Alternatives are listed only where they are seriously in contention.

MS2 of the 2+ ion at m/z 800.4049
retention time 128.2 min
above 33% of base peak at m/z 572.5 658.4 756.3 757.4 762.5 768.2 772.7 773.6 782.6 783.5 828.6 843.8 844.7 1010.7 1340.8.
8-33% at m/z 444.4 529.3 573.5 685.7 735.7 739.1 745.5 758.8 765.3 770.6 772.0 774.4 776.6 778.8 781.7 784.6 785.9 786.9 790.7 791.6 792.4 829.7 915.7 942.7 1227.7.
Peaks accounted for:
444.4,y4
572.5,y5 +Q
685.7,y6 +L
772.7,y7 +S
843.8,y8 +A
942.7,y9 +V
529.3,b4
658.4,b5 +E
757.4,b6 +V
828.6,b7 +A
915.7,b8 +S
1227.7,b11 +LQA
1340.8,b12 +I
1010.7,b9-H2O
573.5,y5 isotope
829.7,b7 isotope
844.7,y8 isotope
Shortlist:
1. [-17.0265]-QC[+57.0215]QEEVASLQAILK [0.99]
Modifications: cyclisation to pyroglutamate on the N-terminus and carbamidomethylation on C2
Elemental formula: C68H114N18O24S
Precursor mass error: -1.3 ppm
Bonds covered: 9 of 13
Protein: Rab GTPase-binding effector protein 2 (RABEP2, Q9H5N1)
Organism: Homo sapiens
Order taken from the database: Q1-E4, L13-K14

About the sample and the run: The biological source of the sample is Homo sapiens. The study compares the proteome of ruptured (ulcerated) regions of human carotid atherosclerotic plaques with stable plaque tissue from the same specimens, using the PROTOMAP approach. Recorded for this sample: material: carotid atherosclerotic plaque tissue; clinical group: carotid atherosclerosis; method: SDS-PAGE in-gel tryptic digest, label-free LC-MS/MS; fraction: gel band 7. Protein cleavage by trypsin. Ions fragmented via CID. Fragment tolerance: 0.5 m/z.